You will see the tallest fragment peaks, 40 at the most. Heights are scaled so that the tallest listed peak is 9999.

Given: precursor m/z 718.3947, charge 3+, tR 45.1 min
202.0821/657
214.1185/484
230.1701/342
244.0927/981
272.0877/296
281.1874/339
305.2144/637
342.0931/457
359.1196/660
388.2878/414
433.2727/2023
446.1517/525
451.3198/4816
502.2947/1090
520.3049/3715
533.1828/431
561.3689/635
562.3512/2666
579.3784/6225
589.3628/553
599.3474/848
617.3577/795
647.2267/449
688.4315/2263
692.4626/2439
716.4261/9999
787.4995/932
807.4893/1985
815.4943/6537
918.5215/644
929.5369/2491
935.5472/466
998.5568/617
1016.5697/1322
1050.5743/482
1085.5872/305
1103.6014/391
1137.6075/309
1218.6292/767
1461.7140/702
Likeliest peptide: (+304.21)-QSPVVNSSDQDIQK(+304.21)
Confidence in the match: 0.99
Chemical formula: C79[13C]14H155N21[15N]4O32
Monoisotopic mass: 2152.1621 Da
Cleavages seen: 13 of 13
Protein: RAB11-binding protein RELCH (Relch, A0A8I5ZRA1)
Location: 421-434
Neutral mass: 2152.162 Da
Stretches of unproven order: none
Peak annotations: {"451.32": "y1", "579.38": "y2", "692.46": "y3", "807.49": "y4", "935.55": "y5", "1050.57": "y6", "1137.61": "y7", "433.27": "b1", "520.30": "b2", "617.36": "b3", "716.43": "b4", "815.49": "b5", "929.54": "b6", "1016.57": "b7", "1103.60": "b8", "1218.63": "b9", "1461.71": "b11", "561.37": "y2-H2O", "562.35": "y2-NH3", "918.52": "y5-NH3", "502.29": "b2-H2O", "599.35": "b3-H2O", "998.56": "b7-H2O", "1085.59": "b8-H2O", "589.36": "a3", "688.43": "a4", "787.50": "a5", "202.08": "internal-NS", "214.12": "internal-VN", "244.09": "internal-DQ", "359.12": "internal-DQD", "446.15": "internal-SDQD", "305.21": "cleaved tag"}

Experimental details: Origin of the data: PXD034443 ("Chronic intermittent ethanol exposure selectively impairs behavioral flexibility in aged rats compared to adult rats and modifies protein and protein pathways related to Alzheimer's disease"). In terms of species, the sample is from Rattus norvegicus. Recorded for this sample: material: hippocampus; time: aged (70 weeks old at start); tmt mix: ethanol gavage and water gavage rats; fraction: 20. Peptides were generated by digestion with trypsin. Instrument for these spectra: Q Exactive HF.